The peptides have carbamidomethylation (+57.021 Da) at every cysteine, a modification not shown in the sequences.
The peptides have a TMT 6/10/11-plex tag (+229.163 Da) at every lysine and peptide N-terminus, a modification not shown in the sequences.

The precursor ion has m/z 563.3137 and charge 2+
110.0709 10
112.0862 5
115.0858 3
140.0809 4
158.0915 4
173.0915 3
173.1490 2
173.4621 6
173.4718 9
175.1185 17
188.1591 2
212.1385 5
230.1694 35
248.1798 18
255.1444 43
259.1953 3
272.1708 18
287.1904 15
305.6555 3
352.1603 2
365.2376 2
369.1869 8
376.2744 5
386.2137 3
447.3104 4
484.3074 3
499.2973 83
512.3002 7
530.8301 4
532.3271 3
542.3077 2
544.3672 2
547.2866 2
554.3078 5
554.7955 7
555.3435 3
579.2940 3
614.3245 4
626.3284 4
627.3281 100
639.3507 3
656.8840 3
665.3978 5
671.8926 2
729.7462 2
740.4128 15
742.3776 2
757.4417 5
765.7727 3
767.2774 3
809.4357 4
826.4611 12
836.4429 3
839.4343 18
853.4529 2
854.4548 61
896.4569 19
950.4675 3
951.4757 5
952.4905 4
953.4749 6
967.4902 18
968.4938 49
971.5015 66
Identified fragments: 175.1185 (y1 +R) | 272.1708 (y2 +P) | 386.2137 (y3 +N) | 499.2973 (y4 +L) | 614.3245 (y5 +D) | 742.3776 (y6 +Q) | 839.4343 (y7 +P) | 287.1904 (b1 +G) | 512.3002 (b3 +PQ) | 627.3281 (b4 +D) | 740.4128 (b5 +L) | 854.4548 (b6 +N) | 158.0915 (y1-NH3) | 255.1444 (y2-NH3) | 369.1869 (y3-NH3) | 836.4429 (b6-H2O) | 259.1953 (a1) | 484.3074 (a3) | 826.4611 (a6) | 554.3078 (p-H2O^2+) | 554.7955 (p-NH3^2+) | 112.0862 (imm R-NH3) | 230.1694 (intact tag)
Candidate: GPQDLNPR (confidence 99%)
Elemental formula: C45[13C]4H81N14[15N]O15; Explained intensity: 61%; Backbone bonds with an ion: 7 of 7; From protein: Serine-threonine protein kinase-like protein (CTHT_0071600, G0SFP5); Order taken from the database: none

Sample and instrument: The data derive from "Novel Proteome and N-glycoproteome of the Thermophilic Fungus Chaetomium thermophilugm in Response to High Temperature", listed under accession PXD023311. Species of origin: Thermochaetoides thermophila. Cleaved with trypsin. Fragmentation was carried out by HCD, with Q Exactive Plus as the instrument.